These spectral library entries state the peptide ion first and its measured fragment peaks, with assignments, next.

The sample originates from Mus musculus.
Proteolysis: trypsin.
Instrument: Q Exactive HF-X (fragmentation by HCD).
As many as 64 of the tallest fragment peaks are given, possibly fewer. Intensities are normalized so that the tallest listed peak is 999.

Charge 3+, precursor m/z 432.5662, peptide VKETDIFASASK
98.985;199,
110.072;301,
120.081;999 [imm. F],
129.102;861 [y1-H2O],
136.076;247,
147.113;287 [y1],
175.119;202,
201.123;449,
215.139;144,
217.137;254,
234.145;158 [y2],
251.150;243,
290.184;227,
305.181;58 [y3],
330.178;70,
362.025;63,
379.198;45,
392.213;261 [y4],
463.250;282 [y5],
482.308;174,
499.262;82,
518.257;75,
573.284;134 [b5],
579.361;232,
587.299;84,
610.318;154 [y6],
619.328;149,
621.382;111,
631.291;95,
686.373;100 [b6],
692.371;77,
732.417;61,
733.431;41,
734.465;111,
746.340;69,
750.421;74,
815.380;132,
833.436;16 [b7],
930.473;25,
952.510;19,
1045.496;26
Match confidence: very strong

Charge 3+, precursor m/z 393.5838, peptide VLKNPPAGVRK
84.045;186,
84.081;586 [imm. K-NH3],
86.097;784 [imm. L/I],
87.056;34 [imm. N],
90.095;144,
110.072;302,
129.102;909 [y1-H2O],
136.076;343,
147.113;241 [y1],
173.128;266,
175.119;999,
201.124;117,
215.022;155,
215.139;113,
226.119;101,
293.669;544,
374.199;133,
376.165;97,
432.259;58,
455.298;67 [b4],
459.305;58 [y4],
471.271;118,
489.279;322,
530.343;114 [y5],
545.322;129,
560.795;99,
586.331;709,
627.394;149 [y6],
658.392;121,
674.379;52,
724.441;142 [y7],
838.490;60 [y8]
Match confidence: very strong

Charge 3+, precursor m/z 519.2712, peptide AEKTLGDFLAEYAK
120.081;402 [imm. F],
129.102;175 [y1-H2O],
136.076;188 [imm. Y],
147.113;91 [y1],
149.045;170,
167.056;301,
201.087;80 [b2],
218.150;100 [y2],
239.095;82,
249.160;78,
281.051;155,
299.062;999,
344.977;170,
359.028;138,
364.151;64 [internal-AEY],
381.214;114 [y3],
415.036;221,
417.721;21,
435.190;23 [internal-AEYA],
492.245;21 [y4-H2O],
492.785;14,
510.257;83 [y4],
515.279;25,
563.333;55,
581.293;312 [y5],
602.304;18,
644.334;17,
662.348;39,
694.378;85 [y6],
697.352;23 [b7-H2O],
715.362;89 [b7],
734.422;25,
763.447;92,
841.445;16 [y7],
844.416;21 [b8-H2O],
847.499;33,
862.429;62 [b8]
Match confidence: very strong

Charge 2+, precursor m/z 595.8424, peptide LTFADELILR
84.045;115 [imm. E-H2O],
84.081;123,
86.097;999 [imm. L/I],
87.056;27,
91.058;30,
120.081;899 [imm. F],
129.102;219,
136.076;219,
175.119;214 [y1],
187.145;409 [a2],
191.118;122 [internal-FA-CO],
215.139;239 [b2],
219.113;68 [internal-FA],
221.129;166 [internal-TF-CO],
249.123;65 [internal-TF],
285.010;62,
288.202;64 [y2],
344.199;97 [b3-H2O],
355.071;147,
357.069;212,
369.142;54,
390.211;138,
401.288;81 [y3],
443.124;41,
445.138;52,
461.133;98,
494.303;22,
503.296;183,
514.372;89 [y4],
574.214;36,
609.318;21,
616.379;132,
643.416;172 [y5],
717.403;45,
729.468;36,
758.443;302 [y6],
816.464;29,
829.476;378 [y7],
851.395;22,
971.453;26,
976.545;506 [y8],
1077.588;97 [y9],
1087.575;28
Match confidence: very strong